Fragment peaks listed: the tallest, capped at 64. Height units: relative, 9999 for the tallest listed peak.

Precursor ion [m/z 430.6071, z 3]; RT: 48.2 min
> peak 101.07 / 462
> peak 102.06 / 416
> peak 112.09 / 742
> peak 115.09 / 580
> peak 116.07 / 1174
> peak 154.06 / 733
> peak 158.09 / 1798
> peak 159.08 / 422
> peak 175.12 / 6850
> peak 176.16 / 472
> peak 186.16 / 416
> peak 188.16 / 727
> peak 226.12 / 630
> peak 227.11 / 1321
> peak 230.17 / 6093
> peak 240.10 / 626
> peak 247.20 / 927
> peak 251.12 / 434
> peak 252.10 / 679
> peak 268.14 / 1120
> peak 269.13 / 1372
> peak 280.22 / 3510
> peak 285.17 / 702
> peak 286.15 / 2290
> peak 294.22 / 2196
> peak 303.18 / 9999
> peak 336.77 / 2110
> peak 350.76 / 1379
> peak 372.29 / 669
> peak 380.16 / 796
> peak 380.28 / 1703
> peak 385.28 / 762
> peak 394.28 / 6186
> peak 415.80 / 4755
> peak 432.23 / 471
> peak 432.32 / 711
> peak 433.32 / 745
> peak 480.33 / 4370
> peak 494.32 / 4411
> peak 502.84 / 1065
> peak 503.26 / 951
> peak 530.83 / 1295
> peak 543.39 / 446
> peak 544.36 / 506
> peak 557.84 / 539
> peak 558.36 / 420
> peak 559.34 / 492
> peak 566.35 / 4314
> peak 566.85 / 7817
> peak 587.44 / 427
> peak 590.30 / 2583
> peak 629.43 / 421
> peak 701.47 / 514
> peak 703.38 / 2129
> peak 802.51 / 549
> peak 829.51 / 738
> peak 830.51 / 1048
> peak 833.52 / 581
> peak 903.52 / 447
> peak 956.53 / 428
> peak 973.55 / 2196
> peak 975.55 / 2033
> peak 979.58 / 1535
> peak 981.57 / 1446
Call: [+229.1629]-K[+229.1629]ISAEQR [99%]
Modifications: a TMT 6/10/11-plex tag on the N-terminus and a TMT 6/10/11-plex tag on K1 | Formula: C50[13C]8H102N14[15N]2O16 | Explained intensity: 46% | Source protein: Flagellar motor switch protein FliG (Dhaf_4149, B8FTR5) | Protein's organism: Desulfitobacterium hafniense | Neutral mass: 1288.799 Da
Assigned peaks: 101.07: immonium Q | 102.06: immonium E | 112.09: immonium R-NH3 | 158.09: y1-NH3 | 175.12: y1 | 230.17: whole tag | 285.17: y2-H2O | 286.15: y2-NH3 | 294.22: b1^2 | 303.18: y2 | 350.76: b2^2 | 385.28: b3-H2O^2 | 394.28: b3^2 | 432.23: y3 | 494.32: b5^2 | 503.26: y4 | 558.36: b6^2 | 587.44: b1 | 590.30: y5 | 703.38: y6

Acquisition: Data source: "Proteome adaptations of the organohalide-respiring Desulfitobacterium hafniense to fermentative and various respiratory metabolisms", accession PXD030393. Taxon: Desulfitobacterium hafniense DCB-2. Experimental condition: strain: DCB-2; material: cells; extract: OFF-Gel peptide fraction; fraction: 12. The digestion used trypsin. Spectra were acquired by HCD fragmentation; the instrument was Orbitrap Fusion Lumos.